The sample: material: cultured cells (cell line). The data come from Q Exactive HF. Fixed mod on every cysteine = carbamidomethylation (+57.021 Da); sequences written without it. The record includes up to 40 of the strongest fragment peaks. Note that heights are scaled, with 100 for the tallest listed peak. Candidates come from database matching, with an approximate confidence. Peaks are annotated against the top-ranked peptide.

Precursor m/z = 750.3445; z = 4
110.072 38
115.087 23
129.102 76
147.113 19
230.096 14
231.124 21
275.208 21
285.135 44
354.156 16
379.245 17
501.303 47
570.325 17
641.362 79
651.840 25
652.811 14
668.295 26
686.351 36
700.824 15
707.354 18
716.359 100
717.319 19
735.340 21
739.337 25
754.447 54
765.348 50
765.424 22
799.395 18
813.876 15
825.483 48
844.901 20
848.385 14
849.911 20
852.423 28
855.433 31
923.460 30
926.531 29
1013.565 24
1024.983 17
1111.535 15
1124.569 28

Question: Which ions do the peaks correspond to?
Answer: 147.113 = y1, 275.208 = y2, 501.303 = y4, 668.295 = y5, 739.337 = y6, 852.423 = y7, 923.460 = y8, 1111.535 = y10, 735.340 = y13^2, 379.245 = b3, 765.424 = b6, 700.824 = b11^2, 765.348 = b12^2, 813.876 = b13^2, 129.102 = y1-18, 570.325 = y5-98, 641.362 = y6-98, 754.447 = y7-98, 825.483 = y8-98, 926.531 = y9-98, 1013.565 = y10-98, 686.351 = y13-98^2, 651.840 = b11-98^2, 716.359 = b12-98^2, 844.901 = b14-98^2, 1024.983 = b18-98^2, 110.072 = imm(H)

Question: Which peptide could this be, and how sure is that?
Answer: KHIKEEPLS(+79.97)EEEPCTSTAIAS(+79.97)PEKK (99%)

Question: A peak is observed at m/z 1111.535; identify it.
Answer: m/z 1111.535 is identified as y10, representing the last 10 residues (STAIASPEKK), charge 1+.